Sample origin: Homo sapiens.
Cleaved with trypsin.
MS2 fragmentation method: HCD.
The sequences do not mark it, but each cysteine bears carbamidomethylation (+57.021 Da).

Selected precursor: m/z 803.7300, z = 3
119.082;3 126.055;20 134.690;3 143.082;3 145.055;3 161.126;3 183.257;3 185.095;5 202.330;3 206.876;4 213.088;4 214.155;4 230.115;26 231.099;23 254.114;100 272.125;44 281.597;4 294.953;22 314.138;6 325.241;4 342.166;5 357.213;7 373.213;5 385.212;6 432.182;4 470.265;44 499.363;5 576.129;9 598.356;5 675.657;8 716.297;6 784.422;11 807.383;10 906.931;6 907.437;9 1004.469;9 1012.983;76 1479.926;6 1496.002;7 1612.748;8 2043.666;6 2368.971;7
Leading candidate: (+42.01)-TQIPDTVNGGNSGNLDGEKPPEK
Confidence in the match: 90%
Could also be: none found
Elemental formula: C100H161N29O40
Theoretical neutral mass: 2408.1456 Da
Precursor error: +9.4 ppm
Matched intensity: 64%
Bond coverage: 8 of 22
Species: Homo sapiens
Stretches of unproven order: T1-Q2, P4-D5, T6-V7, N8-D16, G17-E18, P21-K23
Matched peaks: internal PD 213.088 | b2-H2O 254.114 | b2 272.125 | internal PDT 314.138 | a3 357.213 | y3 373.213 | b3 385.212 | y4 470.265 | y5 598.356 | y20³⁺ 675.657 | y7 784.422 | y18²⁺ 906.931 | y18²⁺ 13C 907.437 | y20-NH3²⁺ 1004.469 | y20²⁺ 1012.983 | y16 1612.748